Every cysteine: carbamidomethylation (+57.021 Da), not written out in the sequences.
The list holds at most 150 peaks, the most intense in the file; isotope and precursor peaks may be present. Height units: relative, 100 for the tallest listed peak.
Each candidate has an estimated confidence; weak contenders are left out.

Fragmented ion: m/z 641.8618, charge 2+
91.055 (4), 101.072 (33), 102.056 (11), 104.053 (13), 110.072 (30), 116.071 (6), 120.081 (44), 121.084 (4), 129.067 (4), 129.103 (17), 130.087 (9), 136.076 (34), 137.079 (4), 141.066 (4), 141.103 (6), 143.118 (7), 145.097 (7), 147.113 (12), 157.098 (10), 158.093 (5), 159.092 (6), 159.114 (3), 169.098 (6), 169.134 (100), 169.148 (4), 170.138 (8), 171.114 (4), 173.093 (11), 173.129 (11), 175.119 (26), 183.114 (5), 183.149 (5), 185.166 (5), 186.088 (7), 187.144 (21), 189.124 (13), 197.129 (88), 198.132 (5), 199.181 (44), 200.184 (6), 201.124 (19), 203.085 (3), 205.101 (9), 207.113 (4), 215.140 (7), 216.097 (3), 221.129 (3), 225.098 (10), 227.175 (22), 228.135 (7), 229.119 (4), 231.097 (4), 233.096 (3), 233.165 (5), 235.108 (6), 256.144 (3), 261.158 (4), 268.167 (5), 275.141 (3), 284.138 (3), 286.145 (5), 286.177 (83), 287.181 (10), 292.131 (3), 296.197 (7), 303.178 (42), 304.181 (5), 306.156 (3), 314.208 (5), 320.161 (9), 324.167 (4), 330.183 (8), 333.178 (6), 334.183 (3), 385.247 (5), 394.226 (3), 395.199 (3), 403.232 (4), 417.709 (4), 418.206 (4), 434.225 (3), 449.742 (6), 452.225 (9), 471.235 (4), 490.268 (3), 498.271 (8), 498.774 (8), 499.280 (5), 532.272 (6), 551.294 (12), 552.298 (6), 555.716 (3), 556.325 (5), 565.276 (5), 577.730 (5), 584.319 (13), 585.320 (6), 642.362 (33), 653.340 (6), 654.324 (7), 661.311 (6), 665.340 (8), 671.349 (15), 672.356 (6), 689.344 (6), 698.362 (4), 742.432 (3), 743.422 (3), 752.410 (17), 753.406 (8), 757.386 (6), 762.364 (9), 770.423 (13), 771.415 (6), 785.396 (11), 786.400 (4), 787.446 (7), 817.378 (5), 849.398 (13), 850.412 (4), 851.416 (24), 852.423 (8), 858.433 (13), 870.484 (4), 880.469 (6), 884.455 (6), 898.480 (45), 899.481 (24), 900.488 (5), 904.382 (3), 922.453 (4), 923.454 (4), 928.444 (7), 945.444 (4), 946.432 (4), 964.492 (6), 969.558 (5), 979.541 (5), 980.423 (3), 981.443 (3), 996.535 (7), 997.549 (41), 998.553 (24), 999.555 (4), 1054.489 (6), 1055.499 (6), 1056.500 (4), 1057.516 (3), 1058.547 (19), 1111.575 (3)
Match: ISFVHSVQVPVA
Confidence: confident, 99%
Modifications: none | Chemical formula: C60H95N15O16 | Calculated monoisotopic mass: 1281.7081 Da | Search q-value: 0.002 | Specificity: one end was not made by the enzyme
Peak assignments:
Q immonium	101.07
H immonium	110.07
F immonium	120.08
F immonium 13C	121.08
y2-H2O	171.11
a2	173.13
b2-H2O	183.11
y2	189.12
b2	201.12
y3-H2O	268.17
y3	286.18
y3 13C	287.18
internal-VPV	296.20
internal-VHS-H2O	306.16
internal-VHS	324.17
b3-H2O	330.18
y4	385.25
b8²⁺	449.74
internal-HSVQ	452.23
internal-SFVH	471.24
b9-H2O²⁺	490.27
a5	556.33
b5	584.32
b5 13C	585.32
b6-H2O	653.34
b6	671.35
b6 13C	672.36
b7-H2O	752.41
b7	770.42
a8	870.48
b8-H2O	880.47
b8	898.48
b8 13C	899.48
b8 13C2	900.49
a9	969.56
b9-H2O	979.54
b9	997.55
b9 13C	998.55
b9 13C2	999.56

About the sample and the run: Digestion protease: trypsin. Ion dissociation was performed by HCD.